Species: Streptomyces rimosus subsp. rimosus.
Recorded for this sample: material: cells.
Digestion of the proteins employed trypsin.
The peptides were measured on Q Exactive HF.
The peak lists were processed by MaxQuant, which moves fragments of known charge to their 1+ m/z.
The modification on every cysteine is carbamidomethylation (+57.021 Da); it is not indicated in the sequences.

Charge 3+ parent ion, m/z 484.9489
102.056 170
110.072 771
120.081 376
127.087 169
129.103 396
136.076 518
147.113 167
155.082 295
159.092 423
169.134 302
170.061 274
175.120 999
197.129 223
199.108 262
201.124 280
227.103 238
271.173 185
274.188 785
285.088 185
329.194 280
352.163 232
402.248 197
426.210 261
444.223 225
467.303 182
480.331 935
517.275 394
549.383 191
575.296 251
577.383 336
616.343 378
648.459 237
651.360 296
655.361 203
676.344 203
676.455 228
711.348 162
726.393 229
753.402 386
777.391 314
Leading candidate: IRPLPVTTWDVR
Estimated confidence: confident, 99%
Mods: none
Formula: C67H109N19O17
Monoisotopic mass: 1451.8249 Da
Backbone bonds with an ion: 7 of 11
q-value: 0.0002
Source protein: Phenolphthiocerol synthesis polyketide synthase type I Pks15/1 (SRIMR7_01755, A0ABY3YSW9)
Observed mass: 1451.825 Da
Residues whose order the peaks leave open: I1-L4, W9-D10
Assigned peaks:
* 127.087 = b2-17^2+
* 159.092 = W immonium
* 175.120 = y1
* 274.188 = y2
* 480.331 = b4
* 575.296 = y4
* 577.383 = b5
* 648.459 = a6
* 676.344 = y5
* 676.455 = b6
* 777.391 = y6